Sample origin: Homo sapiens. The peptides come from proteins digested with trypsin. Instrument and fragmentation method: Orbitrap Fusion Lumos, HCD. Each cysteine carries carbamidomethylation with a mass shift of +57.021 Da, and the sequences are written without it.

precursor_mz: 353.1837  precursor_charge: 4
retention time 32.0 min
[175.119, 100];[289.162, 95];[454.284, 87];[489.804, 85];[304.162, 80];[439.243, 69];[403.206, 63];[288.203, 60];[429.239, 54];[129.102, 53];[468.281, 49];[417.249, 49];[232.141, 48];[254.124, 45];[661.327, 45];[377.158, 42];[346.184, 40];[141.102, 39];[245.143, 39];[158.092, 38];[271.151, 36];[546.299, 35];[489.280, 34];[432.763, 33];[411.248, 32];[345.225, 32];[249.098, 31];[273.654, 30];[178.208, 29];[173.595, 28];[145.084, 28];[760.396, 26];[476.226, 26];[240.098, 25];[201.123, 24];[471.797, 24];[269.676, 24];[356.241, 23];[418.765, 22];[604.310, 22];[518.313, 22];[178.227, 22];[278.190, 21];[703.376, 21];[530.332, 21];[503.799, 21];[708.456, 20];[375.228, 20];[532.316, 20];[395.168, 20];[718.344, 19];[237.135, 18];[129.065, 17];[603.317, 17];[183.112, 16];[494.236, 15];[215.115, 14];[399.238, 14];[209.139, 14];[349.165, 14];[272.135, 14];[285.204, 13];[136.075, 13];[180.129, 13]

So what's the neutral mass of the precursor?
Using (m/z − 1.00728) × 4, the mass is 1408.706 Da.

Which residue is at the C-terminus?
R, that is, arginine.

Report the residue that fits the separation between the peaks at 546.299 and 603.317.
The residue mass of glycine (G) is 57.021, which matches the gap of 57.018.

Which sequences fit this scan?
VEQHVVDGK(+114.04)ER
Est. probability: 0.99

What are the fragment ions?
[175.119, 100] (y1);[289.162, 95] (?);[454.284, 87] (?);[489.804, 85] (?);[304.162, 80] (y2);[439.243, 69] (?);[403.206, 63] (?);[288.203, 60] (?);[429.239, 54] (?);[129.102, 53] (?);[468.281, 49] (?);[417.249, 49] (?);[232.141, 48] (?);[254.124, 45] (?);[661.327, 45] (?);[377.158, 42] (?);[346.184, 40] (?);[141.102, 39] (?);[245.143, 39] (?);[158.092, 38] (y1-NH3);[271.151, 36] (?);[546.299, 35] (y3);[489.280, 34] (?);[432.763, 33] (?);[411.248, 32] (?);[345.225, 32] (?);[249.098, 31] (?);[273.654, 30] (y3++);[178.208, 29] (?);[173.595, 28] (?);[145.084, 28] (?);[760.396, 26] (?);[476.226, 26] (b4-H2O);[240.098, 25] (?);[201.123, 24] (a2);[471.797, 24] (?);[269.676, 24] (?);[356.241, 23] (?);[418.765, 22] (?);[604.310, 22] (?);[518.313, 22] (?);[178.227, 22] (?);[278.190, 21] (?);[703.376, 21] (?);[530.332, 21] (?);[503.799, 21] (?);[708.456, 20] (?);[375.228, 20] (?);[532.316, 20] (?);[395.168, 20] (?);[718.344, 19] (y5);[237.135, 18] (?);[129.065, 17] (?);[603.317, 17] (y4);[183.112, 16] (?);[494.236, 15] (b4);[215.115, 14] (?);[399.238, 14] (?);[209.139, 14] (?);[349.165, 14] (?);[272.135, 14] (?);[285.204, 13] (?);[136.075, 13] (?);[180.129, 13] (?)

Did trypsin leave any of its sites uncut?
It has none.